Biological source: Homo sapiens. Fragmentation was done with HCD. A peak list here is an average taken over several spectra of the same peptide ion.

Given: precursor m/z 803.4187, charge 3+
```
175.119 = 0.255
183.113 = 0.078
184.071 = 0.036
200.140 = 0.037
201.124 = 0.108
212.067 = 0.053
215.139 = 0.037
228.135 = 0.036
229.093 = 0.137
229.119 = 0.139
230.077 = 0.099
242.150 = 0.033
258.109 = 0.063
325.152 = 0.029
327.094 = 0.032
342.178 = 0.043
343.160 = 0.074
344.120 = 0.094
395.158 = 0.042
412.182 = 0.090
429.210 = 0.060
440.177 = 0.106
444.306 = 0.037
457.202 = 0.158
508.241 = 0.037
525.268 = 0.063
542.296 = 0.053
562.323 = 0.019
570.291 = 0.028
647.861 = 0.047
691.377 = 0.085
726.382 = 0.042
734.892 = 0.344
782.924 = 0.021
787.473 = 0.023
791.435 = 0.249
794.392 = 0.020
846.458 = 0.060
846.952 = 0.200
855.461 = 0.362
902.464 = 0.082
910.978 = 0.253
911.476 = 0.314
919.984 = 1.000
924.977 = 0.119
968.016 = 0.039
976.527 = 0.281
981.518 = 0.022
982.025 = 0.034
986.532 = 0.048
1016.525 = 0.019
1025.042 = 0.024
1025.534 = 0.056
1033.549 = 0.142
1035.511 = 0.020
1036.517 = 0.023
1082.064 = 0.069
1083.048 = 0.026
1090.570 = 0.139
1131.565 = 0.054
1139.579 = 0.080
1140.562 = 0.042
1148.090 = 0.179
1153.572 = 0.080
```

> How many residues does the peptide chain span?
Number of residues: 20.

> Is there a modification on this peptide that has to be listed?
No reportable modification.

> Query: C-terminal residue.
R (arginine).

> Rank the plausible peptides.
IDNNIEQISSYKSEITELRR (0.99)

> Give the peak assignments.
175.119: y1, 200.140: internal-NI-CO, 201.124: a2, 215.139: internal-IT, 228.135: internal-NI, 229.093: internal-NN, 229.119: b2, 230.077: internal-DN, 242.150: internal-QI, 258.109: internal-EQ, 325.152: b3-H2O, 342.178: internal-NNI, 343.160: b3, 344.120: internal-DNN, 429.210: a4, 440.177: b4-NH3, 444.306: y3, 457.202: b4, 508.241: internal-YKSE, 542.296: a5, 570.291: b5, 647.861: y10 2+, 691.377: y11 2+, 726.382: y12-NH3 2+, 734.892: y12 2+, 782.924: y13-NH3 2+, 787.473: y6, 791.435: y13 2+, 846.458: y14-H2O 2+, 846.952: y14-NH3 2+, 855.461: y14 2+, 910.978: y15-H2O 2+, 911.476: y15-NH3 2+, 919.984: y15 2+, 968.016: y16-NH3 2+, 976.527: y16 2+, 986.532: y8-NH3, 1025.042: y17-NH3 2+, 1025.534: y17-NH3 2+ isotope, 1033.549: y17 2+, 1082.064: y18-NH3 2+, 1090.570: y18 2+, 1139.579: y19-NH3 2+, 1148.090: y19 2+

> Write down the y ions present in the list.
y1, y3, y6, y10, y11, y12, y13, y14, y15, y16, y17, y18 and y19.